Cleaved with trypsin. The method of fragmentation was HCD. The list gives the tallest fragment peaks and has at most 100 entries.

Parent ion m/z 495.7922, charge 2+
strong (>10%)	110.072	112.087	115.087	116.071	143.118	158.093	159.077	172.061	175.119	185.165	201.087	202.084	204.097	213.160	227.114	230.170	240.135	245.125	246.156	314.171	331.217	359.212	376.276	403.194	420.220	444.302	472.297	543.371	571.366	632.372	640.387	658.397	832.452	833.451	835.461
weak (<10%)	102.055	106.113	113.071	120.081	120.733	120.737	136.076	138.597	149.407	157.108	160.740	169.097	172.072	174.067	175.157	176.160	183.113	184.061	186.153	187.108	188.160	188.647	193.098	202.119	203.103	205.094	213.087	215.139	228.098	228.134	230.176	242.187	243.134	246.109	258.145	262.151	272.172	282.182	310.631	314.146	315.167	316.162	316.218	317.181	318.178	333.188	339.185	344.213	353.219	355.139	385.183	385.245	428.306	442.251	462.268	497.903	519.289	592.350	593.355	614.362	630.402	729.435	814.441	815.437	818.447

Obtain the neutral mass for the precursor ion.
From (m/z − 1.00728) × 2 we get 989.570 Da.

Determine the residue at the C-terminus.
R, arginine.

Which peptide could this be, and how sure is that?
(+229.16)-ELVSASR 99%

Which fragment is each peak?
175.119	y1
230.170	intact tag
359.212	b1
472.297	b2
158.093	y1-NH3
571.366	b3
245.125	y2-NH3
658.397	b4
331.217	a1
632.372	y6
640.387	b4-H2O
112.087	Imm-R-NH3
444.302	a2
185.165	internal-LV-CO
159.077	internal-SA
213.160	internal-LV
420.220	y4
240.135	internal-VSA-H2O
403.194	y4-NH3
543.371	a3
316.162	y3-NH3
519.289	y5
333.188	y3
262.151	y2
157.108	y1-H2O
246.109	internal-SAS
228.098	internal-SAS-H2O
187.108	internal-VS
729.435	b5
630.402	a4
102.055	Imm-E
258.145	internal-VSA
614.362	y6-H2O
169.097	internal-VS-H2O

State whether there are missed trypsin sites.
The peptide contains none.

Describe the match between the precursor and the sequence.
Using the theoretical m/z of 495.7927, one obtains an error of -1.0 ppm.

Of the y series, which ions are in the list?
y1, y2, y3, y4, y5 and y6.

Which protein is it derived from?
LD29862p (Q4QQB6), residues 213 to 219 (shared; other genes: 1).